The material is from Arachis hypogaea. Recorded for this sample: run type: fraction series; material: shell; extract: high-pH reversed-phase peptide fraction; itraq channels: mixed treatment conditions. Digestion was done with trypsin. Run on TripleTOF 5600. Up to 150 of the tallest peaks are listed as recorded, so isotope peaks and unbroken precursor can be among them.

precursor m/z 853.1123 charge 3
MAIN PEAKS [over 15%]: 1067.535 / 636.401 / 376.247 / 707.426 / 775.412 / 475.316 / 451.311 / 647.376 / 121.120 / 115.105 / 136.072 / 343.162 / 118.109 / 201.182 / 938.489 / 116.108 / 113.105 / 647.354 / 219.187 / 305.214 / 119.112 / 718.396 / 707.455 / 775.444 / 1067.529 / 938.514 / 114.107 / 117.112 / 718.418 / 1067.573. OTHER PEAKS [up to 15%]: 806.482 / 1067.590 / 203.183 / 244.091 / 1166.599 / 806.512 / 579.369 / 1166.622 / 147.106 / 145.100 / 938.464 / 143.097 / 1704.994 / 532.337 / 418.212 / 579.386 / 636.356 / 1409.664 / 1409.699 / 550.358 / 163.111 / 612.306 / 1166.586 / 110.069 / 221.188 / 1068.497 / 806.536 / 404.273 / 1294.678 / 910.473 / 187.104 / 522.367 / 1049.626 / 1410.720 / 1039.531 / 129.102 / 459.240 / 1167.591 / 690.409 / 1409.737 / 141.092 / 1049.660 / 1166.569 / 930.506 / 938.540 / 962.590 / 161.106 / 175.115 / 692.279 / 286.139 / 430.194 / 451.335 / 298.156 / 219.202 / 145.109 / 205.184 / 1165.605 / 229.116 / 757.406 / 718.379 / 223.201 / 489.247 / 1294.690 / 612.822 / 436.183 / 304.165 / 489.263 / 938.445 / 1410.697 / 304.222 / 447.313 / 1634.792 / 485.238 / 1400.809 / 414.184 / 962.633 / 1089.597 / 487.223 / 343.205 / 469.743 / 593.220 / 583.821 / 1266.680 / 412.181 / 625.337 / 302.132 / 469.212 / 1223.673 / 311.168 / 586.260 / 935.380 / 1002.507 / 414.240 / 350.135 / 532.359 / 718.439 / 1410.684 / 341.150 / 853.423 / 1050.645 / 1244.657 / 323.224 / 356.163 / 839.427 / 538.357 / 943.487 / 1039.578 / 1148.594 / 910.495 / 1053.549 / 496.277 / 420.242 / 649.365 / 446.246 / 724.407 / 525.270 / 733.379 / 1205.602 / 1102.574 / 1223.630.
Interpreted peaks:
y4	636.401
b1	376.247
y5	707.426
b6	775.412
b2	475.316
y1	451.311
b4	647.376
tag reporter	121.120
tag reporter	115.105
Imm-Y	136.072
internal VGN[Deamidated]A	343.162
tag reporter	118.109
b7	938.489
tag reporter	116.108
tag reporter	113.105
intact tag	305.214
tag reporter	119.112
b5	718.396
b8	1067.529
tag reporter	114.107
tag reporter	117.112
internal GN[Deamidated]A	244.091
b9	1166.599
y6	806.512
y3	579.369
b3	532.337
b12	1409.699
b11	1294.678
y9	1049.626
a8	1039.531
y5-NH3	690.409
y8	962.590
internal EVG	286.139
b6-H2O	757.406
b12 isotope	1410.697
b15-H2O	1634.792
internal DVS	302.132
internal GYE	350.135
b9-H2O	1148.594
a7	910.495
b10-H2O	1205.602
b10	1223.630
Rank 1: [iTRAQ8plex]-AVGN[Deamidated]AGYEVGADVSGVVAGGAK[iTRAQ8plex]
Estimated confidence: firm
Next best: none found
Mods: an iTRAQ 8-plex tag on the N-terminus, deamidation on N4 and an iTRAQ 8-plex tag on K22
Molecular formula: C97[13C]14H181N29[15N]2O37
Calculated monoisotopic mass: 2556.3645 Da
Matched intensity: 46%
Cleavages seen: 19 of 21
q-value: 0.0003
Stretches of unproven order: G15-V16, G20-A21